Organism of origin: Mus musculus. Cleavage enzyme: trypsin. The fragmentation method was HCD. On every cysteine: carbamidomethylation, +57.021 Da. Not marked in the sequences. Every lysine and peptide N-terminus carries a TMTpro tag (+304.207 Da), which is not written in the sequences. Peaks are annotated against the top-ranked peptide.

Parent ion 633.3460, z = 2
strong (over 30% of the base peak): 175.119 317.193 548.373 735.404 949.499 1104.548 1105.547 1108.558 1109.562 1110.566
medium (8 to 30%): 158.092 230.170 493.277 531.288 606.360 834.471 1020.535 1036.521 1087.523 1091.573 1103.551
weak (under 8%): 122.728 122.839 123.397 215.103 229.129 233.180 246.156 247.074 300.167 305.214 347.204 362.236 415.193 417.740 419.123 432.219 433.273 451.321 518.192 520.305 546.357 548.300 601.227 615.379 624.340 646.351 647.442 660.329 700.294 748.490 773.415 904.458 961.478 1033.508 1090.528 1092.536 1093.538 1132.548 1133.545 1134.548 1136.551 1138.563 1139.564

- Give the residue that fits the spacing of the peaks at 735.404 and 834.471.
  The gap equals 99.067 and corresponds to valine (V), which has a residue mass of 99.068.

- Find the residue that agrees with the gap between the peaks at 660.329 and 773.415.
  The residue matching the gap of 113.086 is leucine or isoleucine (L/I), residue mass 113.084.

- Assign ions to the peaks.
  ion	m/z
y1-NH3	158.092
y1	175.119
y2-NH3	229.129
y2	246.156
y3-NH3	300.167
whole tag	305.214
y3	317.193
b1	362.236
y4-NH3	415.193
y4	432.219
b2	493.277
y5	531.288
b3	606.360
precursor-H2O++	624.340
y6	660.329
b4	735.404
y7	773.415
b5	834.471
y8	904.458
b6	949.499
b7	1020.535
b8	1091.573

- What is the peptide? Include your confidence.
  GMIEVDAAR
Estimated confidence: confident